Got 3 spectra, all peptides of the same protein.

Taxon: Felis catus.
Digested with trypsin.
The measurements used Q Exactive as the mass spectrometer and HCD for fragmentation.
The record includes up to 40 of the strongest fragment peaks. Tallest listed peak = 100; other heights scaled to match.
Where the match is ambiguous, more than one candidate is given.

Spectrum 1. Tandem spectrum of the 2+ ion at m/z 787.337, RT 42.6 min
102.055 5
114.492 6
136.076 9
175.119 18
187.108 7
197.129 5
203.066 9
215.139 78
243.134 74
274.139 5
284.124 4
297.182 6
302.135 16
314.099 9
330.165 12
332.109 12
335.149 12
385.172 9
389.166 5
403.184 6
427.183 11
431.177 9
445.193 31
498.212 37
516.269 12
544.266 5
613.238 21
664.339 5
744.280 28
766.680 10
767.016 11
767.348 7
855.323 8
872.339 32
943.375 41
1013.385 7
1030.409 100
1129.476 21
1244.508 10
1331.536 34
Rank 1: LESDVSAQMDYC(+57.02)R
ID confidence: 99%
Marked peaks:
175.119: y1
335.149: y2
498.212: y3
613.238: y4
744.280: y5
872.339: y6
943.375: y7
1030.409: y8
1129.476: y9
1244.508: y10
1331.536: y11
243.134: b2
330.165: b3
445.193: b4
544.266: b5
1013.385: y8-NH3
427.183: b4-H2O
215.139: a2
516.269: a5
187.108: int. VS
203.066: int. SD
284.124: int. SDV-H2O
302.135: int. SDV
314.099: int. ESD-H2O
332.109: int. ESD
389.166: int. SDVS
431.177: int. ESDV
102.055: imm(E)
136.076: imm(Y)

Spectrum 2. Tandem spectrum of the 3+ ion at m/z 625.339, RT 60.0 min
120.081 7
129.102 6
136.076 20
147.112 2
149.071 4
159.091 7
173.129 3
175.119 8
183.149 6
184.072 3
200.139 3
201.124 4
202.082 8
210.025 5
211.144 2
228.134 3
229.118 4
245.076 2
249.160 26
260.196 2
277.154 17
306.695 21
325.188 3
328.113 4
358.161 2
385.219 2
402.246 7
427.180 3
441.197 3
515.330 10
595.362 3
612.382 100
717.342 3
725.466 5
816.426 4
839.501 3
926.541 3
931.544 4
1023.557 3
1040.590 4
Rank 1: LYIDETVNSNIPINLR
ID confidence: 99%
Marked peaks:
175.119: y1
402.246: y3
515.330: y4
612.382: y5
306.695: y5 2+
725.466: y6
926.541: y8
1040.590: y9
277.154: b2
385.219: y3-NH3
1023.557: y9-NH3
717.342: b6-H2O
249.160: a2
173.129: int. TV-CO
183.149: int. IP-CO
184.072: int. NS-H2O
200.139: int. NI-CO
201.124: int. TV
202.082: int. NS
211.144: int. IP
228.134: int. NI
229.118: int. ID
245.076: int. DE
325.188: int. NIP
358.161: int. IDE
136.076: imm(Y)

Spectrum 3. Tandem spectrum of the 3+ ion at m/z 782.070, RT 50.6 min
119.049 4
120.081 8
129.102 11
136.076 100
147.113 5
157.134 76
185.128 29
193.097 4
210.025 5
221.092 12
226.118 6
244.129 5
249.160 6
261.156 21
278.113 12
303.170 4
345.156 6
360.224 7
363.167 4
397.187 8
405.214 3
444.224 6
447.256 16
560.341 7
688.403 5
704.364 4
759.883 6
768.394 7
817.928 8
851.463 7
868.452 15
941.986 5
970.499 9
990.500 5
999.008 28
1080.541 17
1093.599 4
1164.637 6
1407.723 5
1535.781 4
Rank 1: ALYGGFTVQNEANKYQLSVNK
ID confidence: 99%
Marked peaks:
147.113: y1
261.156: y2
360.224: y3
447.256: y4
560.341: y5
688.403: y6
851.463: y7
1093.599: y9
1164.637: y10
1407.723: y12
704.364: y12 2+
1535.781: y13
768.394: y13 2+
817.928: y14 2+
868.452: y15 2+
941.986: y16 2+
970.499: y17 2+
999.008: y18 2+
1080.541: y19 2+
185.128: b2
405.214: b4
129.102: y1-H2O
244.129: y2-NH3
759.883: y13-NH3 2+
990.500: y18-NH3 2+
444.224: b5-H2O
157.134: a2
193.097: int. YG-CO
221.092: int. YG
278.113: int. YGG
363.167: int. GGFT
120.081: imm(F)
136.076: imm(Y)

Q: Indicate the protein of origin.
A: Fibrinogen beta chain (FGB, A0ABI7Z0Z5).

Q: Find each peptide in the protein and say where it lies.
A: LYIDETVNSNIPINLR (221-236), LESDVSAQMDYCR (252-264), ALYGGFTVQNEANKYQLSVNK (394-414).

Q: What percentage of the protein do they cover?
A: 50 of 531 amino acid residues (9%).